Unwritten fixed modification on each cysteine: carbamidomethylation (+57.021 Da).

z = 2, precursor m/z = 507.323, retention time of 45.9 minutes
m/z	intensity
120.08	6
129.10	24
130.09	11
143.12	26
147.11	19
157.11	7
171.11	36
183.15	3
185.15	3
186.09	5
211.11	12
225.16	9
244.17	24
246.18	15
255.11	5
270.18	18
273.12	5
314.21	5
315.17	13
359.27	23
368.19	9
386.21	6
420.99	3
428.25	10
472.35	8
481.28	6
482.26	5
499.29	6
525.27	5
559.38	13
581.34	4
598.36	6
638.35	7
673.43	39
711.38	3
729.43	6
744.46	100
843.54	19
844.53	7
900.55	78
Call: LGVANSILVK
P(correct): 99%
Next best: -
Bonds covered: 9 of 9 | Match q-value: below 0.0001 | Taxon: Brucella abortus
Matched peaks:
129.10	y1-H2O+
130.09	y1-NH3+
143.12	a2+
147.11	y1+
171.11	b2+
186.09	int AN
246.18	y2+
255.11	int ANS-H2O
270.18	b3+
273.12	int ANS
314.21	int SIL
315.17	int NSI
359.27	y3+
386.21	int ANSI
428.25	int NSIL
472.35	y4+
559.38	y5+
638.35	b7-NH3+
673.43	y6+
744.46	y7+
843.54	y8+
900.55	y9+

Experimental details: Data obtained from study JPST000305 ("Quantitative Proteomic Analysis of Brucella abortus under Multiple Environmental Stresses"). The sample comes from Brucella abortus. Sample details: strain: 104-M; material: cells. Proteolytic enzyme: trypsin. Note that the instrument was Q Exactive.